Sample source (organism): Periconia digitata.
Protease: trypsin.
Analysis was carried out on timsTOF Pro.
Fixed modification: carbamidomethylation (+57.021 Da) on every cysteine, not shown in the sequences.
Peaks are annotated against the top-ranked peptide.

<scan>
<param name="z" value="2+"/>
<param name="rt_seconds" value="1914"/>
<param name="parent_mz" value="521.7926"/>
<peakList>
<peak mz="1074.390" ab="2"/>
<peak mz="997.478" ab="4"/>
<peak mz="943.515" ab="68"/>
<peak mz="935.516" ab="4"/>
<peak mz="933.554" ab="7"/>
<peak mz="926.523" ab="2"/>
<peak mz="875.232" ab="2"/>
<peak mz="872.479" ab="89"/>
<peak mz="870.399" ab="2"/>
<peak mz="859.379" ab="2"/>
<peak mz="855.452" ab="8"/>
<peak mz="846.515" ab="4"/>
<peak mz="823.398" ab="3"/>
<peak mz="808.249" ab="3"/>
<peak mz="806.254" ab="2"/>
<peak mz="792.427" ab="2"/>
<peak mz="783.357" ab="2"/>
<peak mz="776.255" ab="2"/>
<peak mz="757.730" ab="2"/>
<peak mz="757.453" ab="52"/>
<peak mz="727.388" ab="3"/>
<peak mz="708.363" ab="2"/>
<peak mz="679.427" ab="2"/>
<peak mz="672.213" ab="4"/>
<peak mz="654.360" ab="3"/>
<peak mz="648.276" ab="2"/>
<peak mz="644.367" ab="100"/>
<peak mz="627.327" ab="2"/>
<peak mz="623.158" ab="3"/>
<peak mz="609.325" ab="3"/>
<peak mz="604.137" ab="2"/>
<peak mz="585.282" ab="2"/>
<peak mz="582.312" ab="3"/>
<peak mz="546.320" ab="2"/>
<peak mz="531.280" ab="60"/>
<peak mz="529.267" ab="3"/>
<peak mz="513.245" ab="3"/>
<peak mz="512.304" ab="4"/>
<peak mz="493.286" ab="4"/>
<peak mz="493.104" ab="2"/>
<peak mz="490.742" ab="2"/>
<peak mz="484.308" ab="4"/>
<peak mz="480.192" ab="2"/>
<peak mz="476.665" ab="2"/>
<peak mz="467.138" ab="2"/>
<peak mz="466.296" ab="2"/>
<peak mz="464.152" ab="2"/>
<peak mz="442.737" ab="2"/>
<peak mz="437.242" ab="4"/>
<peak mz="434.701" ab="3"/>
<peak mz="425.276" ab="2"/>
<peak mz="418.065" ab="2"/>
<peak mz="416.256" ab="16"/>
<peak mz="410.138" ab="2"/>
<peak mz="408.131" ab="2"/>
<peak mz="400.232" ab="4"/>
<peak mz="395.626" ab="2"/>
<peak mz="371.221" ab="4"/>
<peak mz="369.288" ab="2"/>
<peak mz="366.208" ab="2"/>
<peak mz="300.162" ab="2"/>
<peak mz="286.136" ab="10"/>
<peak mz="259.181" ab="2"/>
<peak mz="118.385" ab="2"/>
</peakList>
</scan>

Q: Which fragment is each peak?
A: 416.256 y4, 531.280 y5 +D, 644.367 y6 +L, 757.453 y7 +L, 872.479 y8 +D, 943.515 y9 +A, 286.136 b3 +VAD, 512.304 b5 +LL, 627.327 b6 +D, 855.452 y8-NH3, 609.325 b6-H2O, 484.308 a5

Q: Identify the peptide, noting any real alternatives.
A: VADLLDGLAR, 99%